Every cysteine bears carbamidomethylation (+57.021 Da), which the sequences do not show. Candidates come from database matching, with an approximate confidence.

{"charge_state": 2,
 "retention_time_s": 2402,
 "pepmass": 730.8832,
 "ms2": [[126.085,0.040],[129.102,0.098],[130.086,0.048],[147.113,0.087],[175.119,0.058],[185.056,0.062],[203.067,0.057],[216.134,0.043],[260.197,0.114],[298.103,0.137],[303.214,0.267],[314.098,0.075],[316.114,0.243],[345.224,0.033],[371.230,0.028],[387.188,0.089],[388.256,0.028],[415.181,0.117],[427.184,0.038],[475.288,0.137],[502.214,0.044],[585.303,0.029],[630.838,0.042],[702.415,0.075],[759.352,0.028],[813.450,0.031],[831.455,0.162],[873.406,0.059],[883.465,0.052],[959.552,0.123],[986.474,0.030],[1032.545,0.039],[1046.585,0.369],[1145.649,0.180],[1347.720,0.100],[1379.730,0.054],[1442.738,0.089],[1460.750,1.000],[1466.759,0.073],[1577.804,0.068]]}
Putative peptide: [Acetyl]-ASDVSKENISQLK 99%
Monoisotopic mass: 1459.7518 Da
Intensity explained: 78%
Species: Plasmodium falciparum
Observed mass: 1459.752 Da
Order taken from the database: N8-I9
Annotated peaks: 129.10 [y1-H2O], 130.09 [y1-NH3], 147.11 [y1], 185.06 [int SD-H2O], 203.07 [int SD], 216.13 [int SK], 260.20 [y2], 298.10 [b3-H2O], 316.11 [b3], 371.23 [y3-NH3], 387.19 [a4], 388.26 [y3], 415.18 [b4], 475.29 [y4], 502.21 [b5], 630.84 [y11++], 702.42 [y6], 759.35 [b7], 813.45 [y7-H2O], 831.46 [y7], 959.55 [y8], 986.47 [b9], 1046.59 [y9], 1145.65 [y10], 1347.72 [y12], 1460.75 [parent]

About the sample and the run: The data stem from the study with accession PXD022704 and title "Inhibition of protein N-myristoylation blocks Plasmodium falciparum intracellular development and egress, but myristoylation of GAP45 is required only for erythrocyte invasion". The sample was prepared from Plasmodium falciparum 3D7. The study tests how inhibiting N-myristoyltransferase with IMP-1002 during schizogony affects protein myristoylation in synchronized blood-stage Plasmodium falciparum. Parasites were metabolically labelled with the myristic acid analogue YnMyr for 11 hours (34 to 45 hours post-invasion) in the presence of IMP-1002 or DMSO. Labelled proteins were click-tagged, enriched on neutravidin and quantified label-free, with 3 biological replicates each injected 3 times. Saponin-lysed parasites; YnMyr-labelled proteins clicked to AzTB biotin, neutravidin-enriched, reduced, alkylated, on-bead trypsin digested, StageTip desalted; nanoLC C18 50 cm, Q Exactive DDA HCD, label-free quantification. Sample details: strain: 3D7; material: schizont-stage parasites (saponin-lysed infected erythrocytes); treatment: vehicle (DMSO); time: 11 hours labelling, 34 to 45 hours post-invasion; medium: RPMI 1640 with Albumax II; extract: YnMyr-labelled proteins, neutravidin enriched. Proteolysis was carried out with trypsin. Instrument used: Q Exactive.